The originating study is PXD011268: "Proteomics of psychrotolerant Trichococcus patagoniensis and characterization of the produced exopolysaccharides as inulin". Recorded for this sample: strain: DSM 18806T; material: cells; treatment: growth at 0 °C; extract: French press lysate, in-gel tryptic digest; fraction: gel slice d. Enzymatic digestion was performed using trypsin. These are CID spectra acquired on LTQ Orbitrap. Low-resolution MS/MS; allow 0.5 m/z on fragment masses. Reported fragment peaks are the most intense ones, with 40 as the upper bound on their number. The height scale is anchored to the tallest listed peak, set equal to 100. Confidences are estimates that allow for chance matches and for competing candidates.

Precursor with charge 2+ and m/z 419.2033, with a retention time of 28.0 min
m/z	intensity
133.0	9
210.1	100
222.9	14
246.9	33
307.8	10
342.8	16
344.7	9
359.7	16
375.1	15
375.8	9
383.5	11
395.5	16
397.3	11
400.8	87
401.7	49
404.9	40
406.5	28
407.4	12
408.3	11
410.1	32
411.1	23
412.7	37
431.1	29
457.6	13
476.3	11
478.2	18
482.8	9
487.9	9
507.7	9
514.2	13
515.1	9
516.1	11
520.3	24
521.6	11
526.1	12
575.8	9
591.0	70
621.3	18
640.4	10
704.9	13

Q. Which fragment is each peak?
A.
y1 133.0
y2 246.9
p-H2O++ 410.1
y4 431.1
b5 478.2
b6 591.0

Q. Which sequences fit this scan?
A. AFGMAINN
Probability correct: 90%

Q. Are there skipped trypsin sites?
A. No site was missed.

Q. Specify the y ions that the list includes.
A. y1, y2 and y4.

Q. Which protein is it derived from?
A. ATP phosphoribosyltransferase regulatory subunit (C8U37_12037, A0A2T5IDA1), residues 265 to 272.